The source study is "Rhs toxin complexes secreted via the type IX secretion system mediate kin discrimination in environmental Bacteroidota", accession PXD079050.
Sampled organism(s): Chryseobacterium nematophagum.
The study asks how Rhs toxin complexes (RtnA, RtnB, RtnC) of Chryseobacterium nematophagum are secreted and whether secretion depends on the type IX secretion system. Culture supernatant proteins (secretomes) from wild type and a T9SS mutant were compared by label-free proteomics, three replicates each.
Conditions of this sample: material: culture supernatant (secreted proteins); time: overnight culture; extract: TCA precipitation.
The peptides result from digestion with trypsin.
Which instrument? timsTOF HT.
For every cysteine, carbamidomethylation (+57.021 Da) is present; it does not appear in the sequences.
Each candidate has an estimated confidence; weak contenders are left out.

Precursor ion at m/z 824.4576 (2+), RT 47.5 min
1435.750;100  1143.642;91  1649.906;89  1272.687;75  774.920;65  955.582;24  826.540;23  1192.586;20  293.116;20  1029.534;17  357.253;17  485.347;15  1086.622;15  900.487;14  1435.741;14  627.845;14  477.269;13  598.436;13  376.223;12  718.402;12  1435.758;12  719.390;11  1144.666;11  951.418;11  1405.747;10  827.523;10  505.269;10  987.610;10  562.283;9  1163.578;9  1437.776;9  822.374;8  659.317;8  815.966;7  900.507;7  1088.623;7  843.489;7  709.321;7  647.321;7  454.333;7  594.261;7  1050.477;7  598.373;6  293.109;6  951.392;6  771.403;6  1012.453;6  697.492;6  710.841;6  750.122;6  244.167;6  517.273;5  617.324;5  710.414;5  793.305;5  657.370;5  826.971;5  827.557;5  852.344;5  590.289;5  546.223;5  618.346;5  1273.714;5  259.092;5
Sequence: VLYEGMEEVLKLPK
Est. probability: 99%
Close rivals: none
Mods: none; Chemical formula: C76H126N16O22S; Error: +3.2 ppm; Matched intensity: 58%; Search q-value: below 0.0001; Source protein: N5-carboxyaminoimidazole ribonucleotide synthase (purK, A0A3M7LAE3); Residues: 311-324; Neutral mass: 1646.901 Da; Residues whose order the peaks leave open: P13-K14
Peak labels: 244.167 -> y2+ | 357.253 -> y3+ | 485.347 -> y4+ | 598.436 -> y5+ | 697.492 -> y6+ | 826.540 -> y7+ | 955.582 -> y8+ | 1086.622 -> y9+ | 1143.642 -> y10+ | 1272.687 -> y11+ | 1435.750 -> y12+ | 774.920 -> y13++ | 376.223 -> b3+ | 505.269 -> b4+ | 562.283 -> b5+ | 822.374 -> b7+ | 951.418 -> b8+ | 1050.477 -> b9+ | 1163.578 -> b10+ | 627.845 -> y11-H2O++ | 477.269 -> a4+ | 259.092 -> EE internal | 293.116 -> YE internal